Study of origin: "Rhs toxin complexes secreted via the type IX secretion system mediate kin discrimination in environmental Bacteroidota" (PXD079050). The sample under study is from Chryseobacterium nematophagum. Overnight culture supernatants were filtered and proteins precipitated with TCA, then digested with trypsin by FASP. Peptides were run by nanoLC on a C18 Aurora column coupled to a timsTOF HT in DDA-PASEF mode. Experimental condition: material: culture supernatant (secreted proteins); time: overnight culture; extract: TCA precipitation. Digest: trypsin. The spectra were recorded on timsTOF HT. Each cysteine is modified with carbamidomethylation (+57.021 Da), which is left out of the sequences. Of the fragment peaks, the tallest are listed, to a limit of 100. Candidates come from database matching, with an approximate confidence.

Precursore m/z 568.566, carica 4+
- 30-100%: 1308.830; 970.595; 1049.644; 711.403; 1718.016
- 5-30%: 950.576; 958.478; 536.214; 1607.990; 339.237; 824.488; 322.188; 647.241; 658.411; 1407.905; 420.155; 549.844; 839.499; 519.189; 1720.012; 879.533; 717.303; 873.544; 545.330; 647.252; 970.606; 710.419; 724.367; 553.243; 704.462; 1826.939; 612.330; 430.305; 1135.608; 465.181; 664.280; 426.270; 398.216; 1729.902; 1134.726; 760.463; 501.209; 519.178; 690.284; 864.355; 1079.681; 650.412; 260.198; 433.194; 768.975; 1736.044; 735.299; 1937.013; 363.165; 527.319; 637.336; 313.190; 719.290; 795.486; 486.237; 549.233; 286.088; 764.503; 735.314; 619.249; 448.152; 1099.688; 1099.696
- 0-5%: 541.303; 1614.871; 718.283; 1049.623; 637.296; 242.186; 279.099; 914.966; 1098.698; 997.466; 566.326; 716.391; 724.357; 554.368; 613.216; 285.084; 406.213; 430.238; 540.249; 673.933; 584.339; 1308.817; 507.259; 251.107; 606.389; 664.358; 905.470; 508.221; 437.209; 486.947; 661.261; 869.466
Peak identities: 260.198 -> y2 +IK, 430.305 -> y4 +AV, 545.330 -> y5 +D, 658.411 -> y6 +L, 873.544 -> y8 +SK, 970.595 -> y9 +P, 1098.698 -> y10 +K, 549.844 -> y10²⁺, 606.389 -> y11²⁺ +L, 1308.830 -> y12 +P, 1407.905 -> y13 +V, 704.462 -> y13²⁺, 768.975 -> y14²⁺ +E, 1607.990 -> y15 +A, 1736.044 -> y16 +Q, 465.181 -> b3 +WDY, 536.214 -> b4 +A, 664.280 -> b5 +Q, 735.314 -> b6 +A, 864.355 -> b7 +E, 242.186 -> y2-H2O, 527.319 -> y5-H2O, 760.463 -> y14-NH3²⁺, 795.486 -> y15-H2O²⁺, 1718.016 -> y16-H2O, 647.241 -> b5-NH3, 717.303 -> b6-H2O, 718.283 -> b6-NH3, 508.221 -> a4, 279.099 -> DY internal, 313.190 -> KPS internal, 426.270 -> LKPS internal, 541.303 -> PSKLD internal, 1099.696 -> y10 iso1
Interpretation: WDYAQAEVPLKPSKLDAVIK, 99%
PTMs: none | Elemental formula: C106H167N25O30 | Cleavages seen: 14 of 19 | Neutral mass: 2270.235 Da | Order not fixed by the main ion series: W1-Y3, S13-K14, A17-V18, I19-K20